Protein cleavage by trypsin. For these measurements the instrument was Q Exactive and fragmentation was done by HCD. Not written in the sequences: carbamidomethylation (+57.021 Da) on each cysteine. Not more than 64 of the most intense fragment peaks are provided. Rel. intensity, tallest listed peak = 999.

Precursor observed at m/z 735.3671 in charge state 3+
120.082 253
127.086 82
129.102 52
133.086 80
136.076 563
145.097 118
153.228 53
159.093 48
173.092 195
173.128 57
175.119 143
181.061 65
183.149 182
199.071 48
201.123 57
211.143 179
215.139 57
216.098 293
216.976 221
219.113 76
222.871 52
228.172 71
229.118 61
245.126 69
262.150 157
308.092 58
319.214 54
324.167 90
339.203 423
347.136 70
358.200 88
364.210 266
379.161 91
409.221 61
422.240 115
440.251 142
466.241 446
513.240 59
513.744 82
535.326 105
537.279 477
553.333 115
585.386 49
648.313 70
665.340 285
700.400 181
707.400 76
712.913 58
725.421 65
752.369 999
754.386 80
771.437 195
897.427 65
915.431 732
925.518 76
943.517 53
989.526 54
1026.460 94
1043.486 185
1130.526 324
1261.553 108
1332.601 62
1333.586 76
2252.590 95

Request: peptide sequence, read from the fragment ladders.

The precursor at m/z 735.3671, charge 3+, has a neutral mass of 2203.079 Da.

y ladder from the C-terminus, baseline water + proton = 19.018:
y1 175.119: +156.101 = R
y2 262.150: +87.031 = S
y3 409.221: +147.071 = F
y4 466.241: +57.020 = G
y5 537.279: +71.038 = A
y6 665.340: +128.061 = Q
y7 752.369: +87.029 = S
y8 915.431: +163.062 = Y
y9 1043.486: +128.055 = Q
y10 1130.526: +87.040 = S
y11 1261.553: +131.027 = M
y12 1332.601: +71.048 = A
From the end of the y ladder to the whole peptide (MH+): 871.49 = a gap that this step does not resolve

Take a proton (1.007) as the start and read the b series from the N-terminus:
b2 173.092: +172.085 = possibly A + T (order not shown)
b? 725.421: +552.329 = a gap that this step does not resolve
b? 943.517: +218.096 = possibly A + F (order not shown)

Between the cleavages of b 725.421 and y 1332.601, by the precursor mass: 147.07 = F

What the steps support is {172.085}{552.329}FAMSQYSQAGFSR; they leave the rest open.

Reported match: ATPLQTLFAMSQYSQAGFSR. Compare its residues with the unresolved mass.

The gap of 172.085 is AT, calculated 172.085.
The gap of 552.329 is PLQTL, calculated 552.327.
Peptide mass: 2203.073 Da (calculated).

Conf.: 0.99
Peak identities:
175.119  y1
262.150  y2
409.221  y3
466.241  y4
537.279  y5
665.340  y6
752.369  y7
915.431  y8
1043.486  y9
1130.526  y10
1261.553  y11
1332.601  y12
173.092  b2
725.421  b7
943.517  b9
245.126  y2-NH3
648.313  y6-NH3
324.167  y6-H2O 2+
897.427  y8-H2O
1026.460  y9-NH3
513.240  y9-H2O 2+
513.744  y9-NH3 2+
707.400  b7-H2O
925.518  b9-H2O
145.097  a2
183.149  internal-PL-CO
211.143  internal-PL
215.139  internal-TL
216.098  internal-SQ
219.113  internal-FA
339.203  internal-PLQ
347.136  internal-MSQ
379.161  internal-SQY
440.251  internal-TPLQ
553.333  internal-PLQTL
700.400  internal-PLQTLF
120.082  Imm-F
136.076  Imm-Y